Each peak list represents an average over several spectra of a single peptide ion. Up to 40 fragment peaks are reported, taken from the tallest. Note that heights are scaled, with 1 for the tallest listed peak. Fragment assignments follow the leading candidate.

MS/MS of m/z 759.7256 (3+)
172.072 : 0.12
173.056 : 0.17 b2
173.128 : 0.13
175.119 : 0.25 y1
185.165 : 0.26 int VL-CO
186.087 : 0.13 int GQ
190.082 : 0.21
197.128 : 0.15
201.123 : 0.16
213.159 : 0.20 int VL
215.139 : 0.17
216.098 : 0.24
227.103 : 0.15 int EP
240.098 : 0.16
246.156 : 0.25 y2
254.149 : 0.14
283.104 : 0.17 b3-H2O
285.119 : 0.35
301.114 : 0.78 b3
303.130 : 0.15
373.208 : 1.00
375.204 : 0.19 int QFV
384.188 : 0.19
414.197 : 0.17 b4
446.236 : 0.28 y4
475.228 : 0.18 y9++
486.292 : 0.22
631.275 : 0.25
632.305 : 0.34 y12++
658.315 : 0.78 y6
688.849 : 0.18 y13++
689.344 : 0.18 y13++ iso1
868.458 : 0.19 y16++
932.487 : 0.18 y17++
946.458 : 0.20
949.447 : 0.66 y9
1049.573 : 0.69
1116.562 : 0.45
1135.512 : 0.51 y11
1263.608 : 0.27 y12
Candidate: DGQIQFVLLKGEPGHPDAEAR
How sure: high
Other possibilities: none in contention
PTMs: none
Molecular formula: C100H157N29O32
Share of listed intensity explained: 57%
Source protein: D-galactose/methyl-galactoside binding periplasmic protein MglB (mglB, P0AEE5)
Stretches of unproven order: D1-G2, F6-L8, G11-E12, P13-H15, P16-D17, A18-E19

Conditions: Taxon: Escherichia coli. Fragmentation technique: HCD.